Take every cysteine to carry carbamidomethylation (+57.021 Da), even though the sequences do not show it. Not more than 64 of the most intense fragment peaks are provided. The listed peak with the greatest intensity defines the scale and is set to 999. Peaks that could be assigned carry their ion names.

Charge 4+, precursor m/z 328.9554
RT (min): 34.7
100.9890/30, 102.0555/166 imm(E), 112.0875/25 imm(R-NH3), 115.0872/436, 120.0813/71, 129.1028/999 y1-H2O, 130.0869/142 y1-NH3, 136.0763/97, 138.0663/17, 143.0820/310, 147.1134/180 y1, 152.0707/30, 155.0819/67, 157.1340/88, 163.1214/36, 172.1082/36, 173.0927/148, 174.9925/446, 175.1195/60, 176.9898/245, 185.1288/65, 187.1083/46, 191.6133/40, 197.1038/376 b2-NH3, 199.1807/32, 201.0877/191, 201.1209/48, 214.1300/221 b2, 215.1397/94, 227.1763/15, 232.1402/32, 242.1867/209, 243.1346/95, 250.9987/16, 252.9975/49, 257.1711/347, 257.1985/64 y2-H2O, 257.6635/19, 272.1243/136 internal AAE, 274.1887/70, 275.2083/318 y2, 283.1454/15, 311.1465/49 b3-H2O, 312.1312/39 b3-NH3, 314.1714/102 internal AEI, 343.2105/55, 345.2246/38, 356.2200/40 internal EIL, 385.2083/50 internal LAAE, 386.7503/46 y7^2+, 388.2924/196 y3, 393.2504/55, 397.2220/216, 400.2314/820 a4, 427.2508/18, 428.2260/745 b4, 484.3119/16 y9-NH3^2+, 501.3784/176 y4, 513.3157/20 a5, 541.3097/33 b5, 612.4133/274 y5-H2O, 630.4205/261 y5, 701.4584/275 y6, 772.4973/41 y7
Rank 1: GRDVLAAEILKK - very high
PTMs: none | Elemental formula: C58H105N17O17 | Share of listed intensity explained: 60% | Cleavages seen: 9 of 11 | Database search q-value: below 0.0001 | Protein: Protein HflC (HMPREF9195_02292, A0AA87NSV3) | Protein positions: 187-198 | Observed mass: 1311.792 Da | Order not fixed by the main ion series: G1-R2, D3-V4

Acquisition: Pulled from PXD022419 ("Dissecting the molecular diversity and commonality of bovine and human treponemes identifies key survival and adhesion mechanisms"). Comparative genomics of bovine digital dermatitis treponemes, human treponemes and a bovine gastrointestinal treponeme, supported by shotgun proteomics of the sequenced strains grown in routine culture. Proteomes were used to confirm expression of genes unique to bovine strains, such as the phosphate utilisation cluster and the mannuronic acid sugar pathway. Sample conditions: material: cell pellet. The digest was prepared with trypsin. Which instrument? Q Exactive.